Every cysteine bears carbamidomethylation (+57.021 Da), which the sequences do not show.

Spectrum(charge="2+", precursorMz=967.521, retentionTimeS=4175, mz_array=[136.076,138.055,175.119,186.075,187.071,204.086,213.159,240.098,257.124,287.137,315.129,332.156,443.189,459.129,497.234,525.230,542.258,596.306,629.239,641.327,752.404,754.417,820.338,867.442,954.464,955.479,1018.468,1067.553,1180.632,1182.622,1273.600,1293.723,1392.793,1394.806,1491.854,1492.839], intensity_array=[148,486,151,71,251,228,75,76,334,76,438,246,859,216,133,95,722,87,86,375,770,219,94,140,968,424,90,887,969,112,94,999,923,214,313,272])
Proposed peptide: DAQQVVILISDGKYTQR
Probability: 99%
Close rivals: none
Modifications: none
Backbone bonds with an ion: 11 of 16
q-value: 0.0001
Protein: C3/C5 convertase (DPMN_149288, A0A9D4FB33)
Location: 368-384
Species: Dreissena polymorpha
Observed mass: 1933.027 Da
Annotation: immonium Y 136.076 | y1 175.119 | b2 187.071 | int(VI) 213.159 | int(QQ) 257.124 | a3 287.137 | b3 315.129 | b4 443.189 | b5-NH3 525.230 | b5 542.258 | b6 641.327 | y6 752.404 | b7 754.417 | y7 867.442 | y8 954.464 | y9 1067.553 | y10 1180.632 | b11 1182.622 | y11 1293.723 | y12 1392.793 | y13 1491.854

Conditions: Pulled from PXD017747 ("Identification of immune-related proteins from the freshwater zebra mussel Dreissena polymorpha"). Species: Dreissena polymorpha. Proteins were proteolysed with trypsin. Tandem mass spectra were obtained on Q Exactive HF.